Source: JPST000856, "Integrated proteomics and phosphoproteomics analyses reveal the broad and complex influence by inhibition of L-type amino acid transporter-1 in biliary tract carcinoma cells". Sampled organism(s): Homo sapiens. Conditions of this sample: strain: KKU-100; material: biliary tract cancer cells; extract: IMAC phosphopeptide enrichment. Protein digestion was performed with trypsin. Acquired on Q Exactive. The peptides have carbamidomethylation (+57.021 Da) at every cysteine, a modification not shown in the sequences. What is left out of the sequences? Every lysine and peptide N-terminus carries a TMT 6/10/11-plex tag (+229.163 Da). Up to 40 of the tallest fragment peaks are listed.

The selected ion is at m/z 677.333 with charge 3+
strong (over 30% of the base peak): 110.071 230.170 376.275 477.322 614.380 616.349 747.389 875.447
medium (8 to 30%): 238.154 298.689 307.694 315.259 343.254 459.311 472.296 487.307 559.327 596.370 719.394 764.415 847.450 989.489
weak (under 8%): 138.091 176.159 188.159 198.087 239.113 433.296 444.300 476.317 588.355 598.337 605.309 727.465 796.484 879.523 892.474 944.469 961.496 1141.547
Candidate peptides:
1. LESGMQNM[+15.9949]S[+79.9663]IHTK (prob. 99%)
Formula: C76[13C]8H143N20[15N]2O29PS2
Calculated mass: 2028.9779 Da
Explained intensity: 89%
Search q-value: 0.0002
Organism: Homo sapiens
Stretches of unproven order: M8-S9
Peak identities: Imm-H at 110.071, intact tag at 230.170, internal HT at 239.113, y3-H2O^2+ at 298.689, y3^2+ at 307.694, a1 at 315.259, b1 at 343.254, y1 at 376.275, a2 at 444.300, y2-H2O at 459.311, b2 at 472.296, y2 at 477.322, b3 at 559.327, a4 at 588.355, y3-H2O at 596.370, b4-H2O at 598.337, y3 at 614.380, b4 at 616.349, a5 at 719.394, y4 at 727.465, b5 at 747.389, y5-H3PO4 at 796.484, a6 at 847.450, b6 at 875.447, a7 at 961.496, b7 at 989.489